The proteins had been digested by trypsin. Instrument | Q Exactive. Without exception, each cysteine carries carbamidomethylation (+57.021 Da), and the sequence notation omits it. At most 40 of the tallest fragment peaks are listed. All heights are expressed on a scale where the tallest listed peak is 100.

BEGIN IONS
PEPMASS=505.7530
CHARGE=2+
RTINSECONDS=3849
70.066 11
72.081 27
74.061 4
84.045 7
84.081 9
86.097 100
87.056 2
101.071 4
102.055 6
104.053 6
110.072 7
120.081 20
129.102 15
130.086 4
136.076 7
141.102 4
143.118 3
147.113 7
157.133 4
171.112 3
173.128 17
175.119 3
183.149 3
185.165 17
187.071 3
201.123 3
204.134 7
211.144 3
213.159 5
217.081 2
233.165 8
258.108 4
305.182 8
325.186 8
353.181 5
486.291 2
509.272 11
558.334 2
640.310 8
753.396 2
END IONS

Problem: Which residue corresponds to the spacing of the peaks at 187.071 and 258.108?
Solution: The spacing of 71.037 matches alanine (A), whose residue mass is 71.037.

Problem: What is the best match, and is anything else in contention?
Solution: EGALMGFTGK, confident, 99%

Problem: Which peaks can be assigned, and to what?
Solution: 74.061 -> T immonium, 84.045 -> E-H2O immonium, 84.081 -> K-NH3 immonium, 86.097 -> L/I immonium, 102.055 -> a1, 104.053 -> M immonium, 120.081 -> F immonium, 129.102 -> y1-H2O, 130.086 -> y1-NH3, 147.113 -> y1, 187.071 -> b2, 204.134 -> y2, 258.108 -> b3, 305.182 -> y3, 353.181 -> b4-H2O, 509.272 -> y5, 640.310 -> y6, 753.396 -> y7

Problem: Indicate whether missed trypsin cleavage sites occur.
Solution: Zero.

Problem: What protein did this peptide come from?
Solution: Citramalyl-CoA lyase, mitochondrial (clybl, A0A8C4GLM9), residues 263 to 272.

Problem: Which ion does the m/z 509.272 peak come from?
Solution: m/z 509.272 represents y5, namely the last 5 residues (GFTGK), charge 1+.

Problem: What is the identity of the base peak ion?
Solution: That's L/I immonium at m/z 86.097, in other words the immonium ion of leucine or isoleucine.